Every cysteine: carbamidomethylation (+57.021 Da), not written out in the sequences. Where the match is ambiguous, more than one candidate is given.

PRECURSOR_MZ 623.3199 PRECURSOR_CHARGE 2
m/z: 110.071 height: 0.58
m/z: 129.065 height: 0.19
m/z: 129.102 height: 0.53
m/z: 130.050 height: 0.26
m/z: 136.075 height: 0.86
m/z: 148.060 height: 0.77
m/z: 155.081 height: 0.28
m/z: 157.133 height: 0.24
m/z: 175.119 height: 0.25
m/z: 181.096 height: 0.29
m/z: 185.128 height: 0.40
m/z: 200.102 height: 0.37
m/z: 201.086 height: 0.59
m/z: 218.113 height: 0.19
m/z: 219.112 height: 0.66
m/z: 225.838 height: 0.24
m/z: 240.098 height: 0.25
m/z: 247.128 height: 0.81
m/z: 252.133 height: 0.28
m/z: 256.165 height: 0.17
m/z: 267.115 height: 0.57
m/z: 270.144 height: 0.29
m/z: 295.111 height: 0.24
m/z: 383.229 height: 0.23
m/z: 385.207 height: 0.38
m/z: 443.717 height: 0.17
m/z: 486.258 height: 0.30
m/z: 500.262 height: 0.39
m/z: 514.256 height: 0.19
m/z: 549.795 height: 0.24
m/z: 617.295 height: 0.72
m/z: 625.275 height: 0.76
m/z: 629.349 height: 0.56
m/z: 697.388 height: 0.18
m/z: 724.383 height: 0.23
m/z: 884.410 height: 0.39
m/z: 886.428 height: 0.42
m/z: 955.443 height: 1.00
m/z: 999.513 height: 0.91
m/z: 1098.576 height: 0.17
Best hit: MKEEVPTALVE
Confidence: 70%
Measured neutral mass: 1244.625 Da
Explained peaks:
* 130.050 = y1-H2O
* 148.060 = y1
* 247.128 = y2
* 252.133 = internal PTA-H2O
* 270.144 = internal PTA
* 383.229 = internal PTAL
* 443.717 = b8 2+
* 500.262 = b9 2+
* 549.795 = b10 2+
* 617.295 = b5
* 629.349 = y6
* 886.428 = b8
* 999.513 = b9
* 1098.576 = b10

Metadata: The sample under study is from Homo sapiens. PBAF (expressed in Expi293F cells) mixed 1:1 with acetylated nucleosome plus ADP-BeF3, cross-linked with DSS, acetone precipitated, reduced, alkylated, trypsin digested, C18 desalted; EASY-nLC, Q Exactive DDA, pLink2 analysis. The sample: strain: Expi293F; material: purified recombinant PBAF complex bound to acetylated nucleosome; treatment: DSS cross-linking with ADP-BeF3. Protease for the digest: trypsin. Tandem mass spectra were obtained on Q Exactive by means of HCD fragmentation.